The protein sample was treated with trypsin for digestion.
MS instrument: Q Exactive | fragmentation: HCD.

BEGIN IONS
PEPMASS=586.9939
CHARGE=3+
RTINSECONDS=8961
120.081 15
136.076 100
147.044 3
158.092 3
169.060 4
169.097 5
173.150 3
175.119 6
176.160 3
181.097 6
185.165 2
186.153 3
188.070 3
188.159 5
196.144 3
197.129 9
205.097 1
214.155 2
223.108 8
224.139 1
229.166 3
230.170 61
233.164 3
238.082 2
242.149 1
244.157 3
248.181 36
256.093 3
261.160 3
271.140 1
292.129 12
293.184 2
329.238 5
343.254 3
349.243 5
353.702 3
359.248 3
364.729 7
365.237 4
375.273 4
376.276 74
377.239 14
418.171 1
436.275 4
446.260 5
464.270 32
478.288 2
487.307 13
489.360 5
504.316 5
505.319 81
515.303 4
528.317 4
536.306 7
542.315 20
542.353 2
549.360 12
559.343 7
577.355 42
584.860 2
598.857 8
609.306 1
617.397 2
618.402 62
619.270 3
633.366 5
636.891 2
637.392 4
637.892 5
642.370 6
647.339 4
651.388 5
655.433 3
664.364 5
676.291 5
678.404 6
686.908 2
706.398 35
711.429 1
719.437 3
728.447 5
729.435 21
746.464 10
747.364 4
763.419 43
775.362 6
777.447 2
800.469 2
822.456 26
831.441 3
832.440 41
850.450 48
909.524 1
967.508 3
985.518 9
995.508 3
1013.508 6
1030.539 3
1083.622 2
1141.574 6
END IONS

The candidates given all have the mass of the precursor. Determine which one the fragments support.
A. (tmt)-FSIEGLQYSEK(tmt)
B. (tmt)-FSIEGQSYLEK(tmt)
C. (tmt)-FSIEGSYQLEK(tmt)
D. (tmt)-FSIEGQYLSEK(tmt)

Choose C, (tmt)-FSIEGSYQLEK(tmt).

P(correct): 99%
Fragment assignments: immonium F (120.081), immonium Y (136.076), int QL-CO (214.155), whole tag (230.170), int QL (242.149), y2-H2O++ (244.157), int YQ (292.129), a1 (349.243), y1-NH3 (359.248), y4-H2O++ (364.729), y1 (376.276), b1 (377.239), a2 (436.275), b2-H2O (446.260), b2 (464.270), y2-H2O (487.307), y2 (505.319), a3 (549.360), b3-H2O (559.343), b3 (577.355), y3 (618.402), a4 (678.404), b4 (706.398), y4-H2O (728.447), y4-NH3 (729.435), y4 (746.464), b5 (763.419), a6 (822.456), b6-H2O (832.440), b6 (850.450), y5 (909.524), a7 (985.518), b7-H2O (995.508), b7 (1013.508), b8 (1141.574)